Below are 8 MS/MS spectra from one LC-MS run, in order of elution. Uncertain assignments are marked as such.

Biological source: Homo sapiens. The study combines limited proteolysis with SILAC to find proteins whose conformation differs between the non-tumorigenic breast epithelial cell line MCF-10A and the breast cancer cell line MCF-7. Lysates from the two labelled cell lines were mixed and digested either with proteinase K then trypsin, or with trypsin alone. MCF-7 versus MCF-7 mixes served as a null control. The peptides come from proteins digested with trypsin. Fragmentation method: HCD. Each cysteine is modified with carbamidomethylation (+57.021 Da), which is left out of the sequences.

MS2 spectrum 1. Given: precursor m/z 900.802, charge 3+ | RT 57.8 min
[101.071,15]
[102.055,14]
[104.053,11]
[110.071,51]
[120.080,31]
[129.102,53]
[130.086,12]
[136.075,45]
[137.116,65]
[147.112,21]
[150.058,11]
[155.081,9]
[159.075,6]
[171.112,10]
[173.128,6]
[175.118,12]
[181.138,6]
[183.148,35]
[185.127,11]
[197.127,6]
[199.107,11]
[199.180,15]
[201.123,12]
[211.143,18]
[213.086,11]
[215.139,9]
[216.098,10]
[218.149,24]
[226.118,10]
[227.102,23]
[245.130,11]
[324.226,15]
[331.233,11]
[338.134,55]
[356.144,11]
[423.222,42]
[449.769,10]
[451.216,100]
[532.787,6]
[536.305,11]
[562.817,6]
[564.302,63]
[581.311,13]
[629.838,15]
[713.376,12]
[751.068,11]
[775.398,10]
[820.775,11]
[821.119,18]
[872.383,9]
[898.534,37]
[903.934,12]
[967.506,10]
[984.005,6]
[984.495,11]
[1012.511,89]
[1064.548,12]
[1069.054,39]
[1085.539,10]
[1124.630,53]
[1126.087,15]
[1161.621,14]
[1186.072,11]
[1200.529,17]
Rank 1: (-17.03)-QEPLLIGSTKSNMGHPEPASGLAALAK
Probability correct: 90%
Modified residues: cyclisation to pyroglutamate on the N-terminus
Elemental formula: C118H194N32O38S
Source protein: Fatty acid synthase (FASN, P49327)
Order not fixed by the main ion series: Q1-E2, S8-H15, P16-E17, P18-A24
Marked peaks: 101.071 -> imm(Q) | 102.055 -> imm(E) | 104.053 -> imm(M) | 110.071 -> imm(H) | 129.102 -> y1-H2O | 130.086 -> y1-NH3 | 147.112 -> y1 | 159.075 -> internal AS | 171.112 -> internal IG | 183.148 -> internal PL-CO | 185.127 -> internal LA | 199.107 -> internal EP-CO | 201.123 -> y2-NH3 | 211.143 -> internal PL | 213.086 -> a2 | 216.098 -> internal ASG | 218.149 -> y2 | 227.102 -> internal EP | 324.226 -> internal PLL | 331.233 -> y3 | 338.134 -> b3 | 423.222 -> a4 | 449.769 -> y10^2 | 451.216 -> b4 | 536.305 -> a5 | 562.817 -> y12^2 | 564.302 -> b5 | 820.775 -> y25^3 | 898.534 -> y10 | 984.005 -> y20^2 | 1012.511 -> y21^2 | 1069.054 -> y22^2 | 1124.630 -> y12

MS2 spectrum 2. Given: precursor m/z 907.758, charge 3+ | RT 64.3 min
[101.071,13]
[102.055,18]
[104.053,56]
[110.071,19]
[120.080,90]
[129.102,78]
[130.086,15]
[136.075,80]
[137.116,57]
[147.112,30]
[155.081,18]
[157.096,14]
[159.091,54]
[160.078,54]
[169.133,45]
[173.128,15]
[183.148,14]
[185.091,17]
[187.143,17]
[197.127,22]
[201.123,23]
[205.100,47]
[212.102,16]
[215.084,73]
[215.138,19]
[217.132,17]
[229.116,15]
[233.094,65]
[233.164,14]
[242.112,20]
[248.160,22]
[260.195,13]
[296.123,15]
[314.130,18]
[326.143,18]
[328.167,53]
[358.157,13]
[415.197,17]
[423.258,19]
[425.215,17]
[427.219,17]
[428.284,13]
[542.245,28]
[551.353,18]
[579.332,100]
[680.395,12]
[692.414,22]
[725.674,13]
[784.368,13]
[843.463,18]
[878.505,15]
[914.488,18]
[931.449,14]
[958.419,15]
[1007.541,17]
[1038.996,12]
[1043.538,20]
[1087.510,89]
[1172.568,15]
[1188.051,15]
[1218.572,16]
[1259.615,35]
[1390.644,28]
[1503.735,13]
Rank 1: MTLSNPSELDELMSEEAYEKYIK selected as M+1
Probability correct: 90%
Modified residues: none
Elemental formula: C118H186N26O43S2
Source protein: Glycine cleavage system H protein, mitochondrial (GCSH, P23434)
Order not fixed by the main ion series: M1-T2, S4-N5, S7-E11
Marked peaks: 102.055 -> imm(E) | 104.053 -> imm(M) | 129.102 -> y1-H2O | 130.086 -> y1-NH3 | 136.075 -> imm(Y) | 147.112 -> y1 | 157.096 -> internal PS-CO | 173.128 -> internal LS-CO | 185.091 -> internal PS | 187.143 -> internal TL-CO | 197.127 -> internal TL-H2O | 201.123 -> internal LS | 205.100 -> a2 | 212.102 -> internal NP | 215.084 -> b2-H2O | 215.138 -> internal TL | 229.116 -> internal LD | 233.094 -> b2 | 260.195 -> y2 | 328.167 -> b3-H2O | 358.157 -> internal ELD | 415.197 -> b4-H2O | 423.258 -> y3 | 427.219 -> internal PSEL | 542.245 -> internal PSELD | 551.353 -> y4 | 680.395 -> y5 | 843.463 -> y6 | 914.488 -> y7 | 1038.996 -> y17^2 | 1043.538 -> y8 | 1087.510 -> y18^2 | 1172.568 -> y9 | 1188.051 -> y20^2 | 1259.615 -> y10 | 1390.644 -> y11 | 1503.735 -> y12

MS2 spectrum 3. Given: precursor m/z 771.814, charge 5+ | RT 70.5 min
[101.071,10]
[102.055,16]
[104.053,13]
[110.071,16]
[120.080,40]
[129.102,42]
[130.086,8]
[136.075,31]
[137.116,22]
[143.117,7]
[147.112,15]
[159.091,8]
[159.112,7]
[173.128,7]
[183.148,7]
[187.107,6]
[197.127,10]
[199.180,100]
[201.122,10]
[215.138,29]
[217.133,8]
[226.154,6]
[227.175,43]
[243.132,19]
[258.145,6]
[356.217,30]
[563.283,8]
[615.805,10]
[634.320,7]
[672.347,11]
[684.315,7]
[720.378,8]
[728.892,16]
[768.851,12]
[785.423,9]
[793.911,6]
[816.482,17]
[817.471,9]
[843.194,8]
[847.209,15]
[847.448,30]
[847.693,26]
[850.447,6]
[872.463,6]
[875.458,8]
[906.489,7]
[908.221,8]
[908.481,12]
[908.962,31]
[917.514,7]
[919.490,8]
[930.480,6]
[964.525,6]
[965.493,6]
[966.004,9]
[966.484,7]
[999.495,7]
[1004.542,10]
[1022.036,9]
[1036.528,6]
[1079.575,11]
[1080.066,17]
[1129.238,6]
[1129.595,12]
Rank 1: IIELPFQN(+0.98)KHLSMFILLPKDVEDESTGLEKIEK
Probability correct: 45%
Alternatives: IIELPFQ(+0.98)NKHLSMFILLPKDVEDESTGLEKIEK (confidence 30%); IIELPFQNKHLSMFILLPKDVEDESTGLEKIEK selected as M+1 (confidence 10%)
Source protein: Serpin B5 (SERPINB5, P36952)
Marked peaks (first sequence): 101.071 -> imm(Q) | 102.055 -> imm(E) | 104.053 -> imm(M) | 110.071 -> imm(H) | 120.080 -> imm(F) | 129.102 -> y1-H2O | 130.086 -> y1-NH3 | 147.112 -> y1 | 173.128 -> internal LS-CO | 199.180 -> a2 | 201.122 -> internal LS | 215.138 -> internal IE-CO | 226.154 -> internal PK | 227.175 -> b2 | 243.132 -> internal IE | 258.145 -> y2-H2O | 356.217 -> b3 | 615.805 -> y11-H2O^2 | 684.315 -> internal PKDVED | 816.482 -> y7 | 850.447 -> b14^2 | 908.962 -> y16^2 | 917.514 -> y8 | 965.493 -> y17^2 | 1004.542 -> y9 | 1022.036 -> y18^2 | 1129.595 -> y29^3

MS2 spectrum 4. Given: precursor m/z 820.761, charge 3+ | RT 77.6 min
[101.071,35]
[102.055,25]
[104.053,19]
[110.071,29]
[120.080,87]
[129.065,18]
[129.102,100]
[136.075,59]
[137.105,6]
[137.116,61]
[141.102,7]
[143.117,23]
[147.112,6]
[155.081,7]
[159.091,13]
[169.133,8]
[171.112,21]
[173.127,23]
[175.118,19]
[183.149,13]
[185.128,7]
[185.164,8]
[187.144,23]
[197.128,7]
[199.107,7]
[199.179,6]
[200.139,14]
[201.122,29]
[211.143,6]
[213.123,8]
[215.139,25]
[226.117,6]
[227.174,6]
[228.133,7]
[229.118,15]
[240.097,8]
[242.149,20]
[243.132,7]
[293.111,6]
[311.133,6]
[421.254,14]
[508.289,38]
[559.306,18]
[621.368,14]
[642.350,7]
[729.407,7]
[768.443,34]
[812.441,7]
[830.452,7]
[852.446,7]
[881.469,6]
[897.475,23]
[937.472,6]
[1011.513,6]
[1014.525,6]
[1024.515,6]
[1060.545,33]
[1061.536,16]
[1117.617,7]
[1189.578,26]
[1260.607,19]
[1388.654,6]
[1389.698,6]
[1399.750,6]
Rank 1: AVKESTITLQQAEYEFLSFVR selected as M+1
Probability correct: 75%
Alternatives: AVKESTITLQ(+0.98)QAEYEFLSFVR (confidence 10%)
A deamidated peptide is hard to tell from a heavier isotope of the unmodified one.
Source protein: Oligoribonuclease, mitochondrial (REXO2, Q9Y3B8)
Marked peaks (first sequence): 101.071 -> imm(Q) | 102.055 -> imm(E) | 120.080 -> imm(F) | 136.075 -> imm(Y) | 141.102 -> b3-H2O^2 | 143.117 -> a2 | 171.112 -> b2 | 173.127 -> internal LS-CO | 175.118 -> y1 | 187.144 -> internal TI-CO | 197.128 -> internal TI-H2O | 201.122 -> internal LS | 215.139 -> internal TI | 242.149 -> internal LQ | 293.111 -> internal EY | 421.254 -> y3 | 508.289 -> y4 | 621.368 -> y5 | 729.407 -> b7 | 768.443 -> y6 | 812.441 -> b8-H2O | 830.452 -> b8 | 897.475 -> y7 | 1011.513 -> b18-NH3^2 | 1060.545 -> y8 | 1189.578 -> y9 | 1260.607 -> y10 | 1399.750 -> b13

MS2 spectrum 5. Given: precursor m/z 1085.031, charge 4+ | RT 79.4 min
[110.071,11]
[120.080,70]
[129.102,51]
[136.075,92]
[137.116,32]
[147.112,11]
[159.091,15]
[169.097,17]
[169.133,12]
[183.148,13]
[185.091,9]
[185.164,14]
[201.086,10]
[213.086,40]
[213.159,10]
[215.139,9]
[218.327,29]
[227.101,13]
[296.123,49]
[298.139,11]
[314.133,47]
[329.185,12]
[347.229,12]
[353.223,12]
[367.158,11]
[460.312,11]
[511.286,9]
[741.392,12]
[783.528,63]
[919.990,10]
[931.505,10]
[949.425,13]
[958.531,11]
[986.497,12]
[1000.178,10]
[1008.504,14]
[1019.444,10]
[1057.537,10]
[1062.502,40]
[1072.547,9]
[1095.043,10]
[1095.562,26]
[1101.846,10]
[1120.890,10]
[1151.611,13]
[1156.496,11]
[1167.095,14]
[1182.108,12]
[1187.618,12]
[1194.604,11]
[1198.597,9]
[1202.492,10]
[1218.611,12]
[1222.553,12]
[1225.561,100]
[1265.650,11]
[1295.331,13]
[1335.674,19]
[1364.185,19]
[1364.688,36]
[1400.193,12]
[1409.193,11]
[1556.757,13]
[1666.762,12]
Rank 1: KSDLFQDDLYPDTAGPEAALEAEEWFEGKN(+0.98)ADPILISLK
Probability correct: 60%
Alternatives: KSDLFQDDLYPDTAGPEAALEAEEWFEGKNADPILISLK selected as M+1 (confidence 30%)
A deamidated peptide is hard to tell from a heavier isotope of the unmodified one.
Source protein: Coronin-1C (CORO1C, Q9ULV4)
Marked peaks (first sequence): 120.080 -> imm(F) | 129.102 -> y1-H2O | 136.075 -> imm(Y) | 147.112 -> y1 | 159.091 -> imm(W) | 185.091 -> internal PD-CO | 201.086 -> internal EA | 213.086 -> internal PD | 227.101 -> internal PE | 298.139 -> internal PEA | 314.133 -> b3-NH3 | 347.229 -> y3 | 460.312 -> y4 | 783.528 -> y7 | 949.425 -> b8 | 986.497 -> y17-H2O^2 | 1062.502 -> b9 | 1095.562 -> y19^2 | 1187.618 -> y21^2 | 1225.561 -> b10 | 1364.688 -> y25^2 | 1400.193 -> y26^2 | 1556.757 -> y29^2 | 1666.762 -> b15

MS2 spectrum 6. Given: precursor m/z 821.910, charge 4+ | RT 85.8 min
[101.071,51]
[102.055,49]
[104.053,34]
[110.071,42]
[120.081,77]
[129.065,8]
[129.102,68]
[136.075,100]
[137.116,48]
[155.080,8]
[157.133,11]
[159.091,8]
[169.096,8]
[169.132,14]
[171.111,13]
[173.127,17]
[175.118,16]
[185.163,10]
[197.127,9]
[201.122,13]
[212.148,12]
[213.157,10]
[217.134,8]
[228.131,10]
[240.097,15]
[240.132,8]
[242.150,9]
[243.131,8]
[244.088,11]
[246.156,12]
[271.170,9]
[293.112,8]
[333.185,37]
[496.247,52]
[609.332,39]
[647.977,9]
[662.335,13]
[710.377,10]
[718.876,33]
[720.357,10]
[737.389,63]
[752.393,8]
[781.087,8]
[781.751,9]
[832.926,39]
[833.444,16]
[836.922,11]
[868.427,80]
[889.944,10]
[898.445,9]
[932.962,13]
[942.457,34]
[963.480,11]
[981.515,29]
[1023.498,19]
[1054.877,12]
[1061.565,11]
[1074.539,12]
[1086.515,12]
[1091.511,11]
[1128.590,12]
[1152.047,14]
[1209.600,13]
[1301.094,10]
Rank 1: KFTYRGVDLDQLLDMSYEQLMQLYSAR selected as M+1
Probability correct: 90%
Modified residues: none
Elemental formula: C146H227N37O45S2
Source protein: Small ribosomal subunit protein uS19 (RPS15, P62841)
Order not fixed by the main ion series: K1-Q11, L13-D14, S16-Y17, E18-Q19
Marked peaks: 101.071 -> imm(Q) | 102.055 -> imm(E) | 104.053 -> imm(M) | 120.081 -> imm(F) | 136.075 -> imm(Y) | 175.118 -> y1 | 242.150 -> internal QL | 246.156 -> y2 | 293.112 -> internal YE | 333.185 -> y3 | 496.247 -> y4 | 609.332 -> y5 | 662.335 -> b11^2 | 718.876 -> b12^2 | 720.357 -> y6-NH3 | 737.389 -> y6 | 832.926 -> b14^2 | 868.427 -> y7 | 889.944 -> b15-NH3^2 | 898.445 -> b15^2 | 932.962 -> b16-H2O^2 | 981.515 -> y8 | 1023.498 -> b17^2 | 1152.047 -> b19^2

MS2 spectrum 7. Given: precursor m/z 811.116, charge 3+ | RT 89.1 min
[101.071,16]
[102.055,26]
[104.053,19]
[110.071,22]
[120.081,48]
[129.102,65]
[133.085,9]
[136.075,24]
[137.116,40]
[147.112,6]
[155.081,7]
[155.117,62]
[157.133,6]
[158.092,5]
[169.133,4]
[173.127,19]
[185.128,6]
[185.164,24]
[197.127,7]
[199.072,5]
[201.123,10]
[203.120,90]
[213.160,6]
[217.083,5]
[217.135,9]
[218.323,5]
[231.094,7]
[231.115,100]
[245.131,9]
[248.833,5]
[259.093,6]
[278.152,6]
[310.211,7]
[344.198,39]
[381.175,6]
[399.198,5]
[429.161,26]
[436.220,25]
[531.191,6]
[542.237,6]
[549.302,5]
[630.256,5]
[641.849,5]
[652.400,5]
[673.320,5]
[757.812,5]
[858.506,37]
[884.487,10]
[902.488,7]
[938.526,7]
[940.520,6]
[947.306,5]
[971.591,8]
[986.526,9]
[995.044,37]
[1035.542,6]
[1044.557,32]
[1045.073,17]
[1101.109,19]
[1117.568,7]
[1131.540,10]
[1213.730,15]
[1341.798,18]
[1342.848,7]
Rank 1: VMLVN(+0.98)SMNTVKELLPVLISAMK
Probability correct: 55%
Alternatives: VMLVNSMN(+0.98)TVKELLPVLISAMK (confidence 40%)
Positional isomers that this scan does not fully resolve.
Source protein: Vinculin (VCL, P18206)
Marked peaks (first sequence): 102.055 -> imm(E) | 104.053 -> imm(M) | 129.102 -> y1-H2O | 147.112 -> y1 | 169.133 -> internal PV-CO | 173.127 -> internal TV-CO | 185.164 -> internal LV-CO | 197.127 -> internal PV | 201.123 -> internal TV | 203.120 -> a2 | 213.160 -> internal LV | 217.135 -> internal ML-CO | 231.115 -> b2 | 245.131 -> internal ML | 278.152 -> y2 | 310.211 -> internal LPV | 344.198 -> b3 | 436.220 -> y4 | 549.302 -> y5 | 858.506 -> y8 | 971.591 -> y9 | 986.526 -> y18-NH3^2 | 995.044 -> y18^2 | 1044.557 -> y19^2 | 1101.109 -> y20^2 | 1341.798 -> y12

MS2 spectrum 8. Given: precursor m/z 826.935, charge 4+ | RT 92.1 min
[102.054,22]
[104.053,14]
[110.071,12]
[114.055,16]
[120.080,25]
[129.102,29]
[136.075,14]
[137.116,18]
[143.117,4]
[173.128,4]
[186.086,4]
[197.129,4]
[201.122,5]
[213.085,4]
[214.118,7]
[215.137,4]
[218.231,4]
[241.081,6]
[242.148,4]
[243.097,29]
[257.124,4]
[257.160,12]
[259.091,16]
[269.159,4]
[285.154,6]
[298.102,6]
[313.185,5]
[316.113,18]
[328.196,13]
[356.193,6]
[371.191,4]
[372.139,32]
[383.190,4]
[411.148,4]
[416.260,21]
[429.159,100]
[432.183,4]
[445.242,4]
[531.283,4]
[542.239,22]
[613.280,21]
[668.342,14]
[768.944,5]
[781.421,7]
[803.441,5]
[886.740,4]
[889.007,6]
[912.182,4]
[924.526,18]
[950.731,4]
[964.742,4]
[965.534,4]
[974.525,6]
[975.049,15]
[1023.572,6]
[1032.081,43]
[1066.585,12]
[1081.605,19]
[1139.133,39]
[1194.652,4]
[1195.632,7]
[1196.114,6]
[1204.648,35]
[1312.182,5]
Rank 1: (+42.01)-AEEGIAAGGVMDVNTALQEVLKTALIHDGLAR
Probability correct: 99%
Modified residues: acetylation on the N-terminus
Elemental formula: C142H238N40O48S
Source protein: Small ribosomal subunit protein eS12 (RPS12, P25398)
Order not fixed by the main ion series: A7-V10, L17-K22, A24-L25, G29-R32
Marked peaks: 102.054 -> imm(E) | 104.053 -> imm(M) | 110.071 -> imm(H) | 114.055 -> b1 | 186.086 -> internal AGG | 214.118 -> internal VN | 241.081 -> internal EE-H2O | 242.148 -> internal LQ | 243.097 -> b2 | 257.124 -> internal AAGG | 259.091 -> internal EE | 285.154 -> internal AGGV | 298.102 -> internal EEG-H2O | 313.185 -> internal ALQ | 316.113 -> internal EEG | 371.191 -> internal LQE | 372.139 -> b3 | 411.148 -> b4-H2O | 416.260 -> y4 | 429.159 -> b4 | 531.283 -> y5 | 542.239 -> b5 | 613.280 -> b6 | 668.342 -> y6 | 781.421 -> y7 | 803.441 -> y22^3 | 889.007 -> y16^2 | 924.526 -> y17^2 | 965.534 -> y9 | 975.049 -> y18^2 | 1023.572 -> y19-NH3^2 | 1032.081 -> y19^2 | 1066.585 -> y10 | 1081.605 -> y20^2 | 1139.133 -> y21^2 | 1195.632 -> y22-H2O^2 | 1196.114 -> y22-NH3^2 | 1204.648 -> y22^2